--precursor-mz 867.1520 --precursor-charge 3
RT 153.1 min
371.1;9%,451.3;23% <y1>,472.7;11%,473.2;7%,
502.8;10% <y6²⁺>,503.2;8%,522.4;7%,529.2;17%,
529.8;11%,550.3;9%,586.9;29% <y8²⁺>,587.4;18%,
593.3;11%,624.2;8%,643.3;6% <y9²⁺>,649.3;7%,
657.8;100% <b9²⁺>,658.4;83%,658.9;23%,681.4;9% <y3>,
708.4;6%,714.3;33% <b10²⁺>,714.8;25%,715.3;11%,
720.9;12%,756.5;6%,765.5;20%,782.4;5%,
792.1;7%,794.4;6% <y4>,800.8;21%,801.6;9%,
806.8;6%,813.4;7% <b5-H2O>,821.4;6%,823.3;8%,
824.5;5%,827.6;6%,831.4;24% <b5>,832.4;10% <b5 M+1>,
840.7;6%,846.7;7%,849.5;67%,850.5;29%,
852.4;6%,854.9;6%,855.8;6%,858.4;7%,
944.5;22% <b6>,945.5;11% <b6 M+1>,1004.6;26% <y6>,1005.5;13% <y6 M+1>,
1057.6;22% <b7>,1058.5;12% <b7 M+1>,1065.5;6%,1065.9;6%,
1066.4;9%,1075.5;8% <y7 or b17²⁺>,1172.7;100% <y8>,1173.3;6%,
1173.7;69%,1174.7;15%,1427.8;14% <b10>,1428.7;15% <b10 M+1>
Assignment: (tmtpro)-EDPANILQELPAPLLDDK(tmtpro)
Estimated probability: 99%
Close rivals: n/a
Molecular formula: C104[13C]14H193N23[15N]4O37
Monoisotopic mass: 2598.4402 Da
Error: -2.3 ppm
Matched intensity: 44%
Bonds covered: 9 of 17
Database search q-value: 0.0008
Source protein: Elongator complex protein 4 (ELP4, Q96EB1)
Position in protein: 120-137
Measured neutral mass: 2598.434 Da

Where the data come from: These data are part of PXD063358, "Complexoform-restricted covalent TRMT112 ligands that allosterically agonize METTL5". organism=Homo sapiens. Sample conditions: strain: Ramos; material: cells; extract: streptavidin enrichment of probe-labelled proteins (protein-directed ABPP); method: TMT multiplex, MS3, Orbitrap; multiplexed conditions: DMSO or competitors FWG-1A, FWG-1B, FWG-2A, FWG-2B (50 µM, 3 h) followed by alkyne probes FWG-3A, FWG-3B, FWG-4A, FWG-4B (10 µM, 1 h); fraction: 06. Digest: trypsin. Ions fragmented via CID. Fragment tolerance: 0.5 m/z.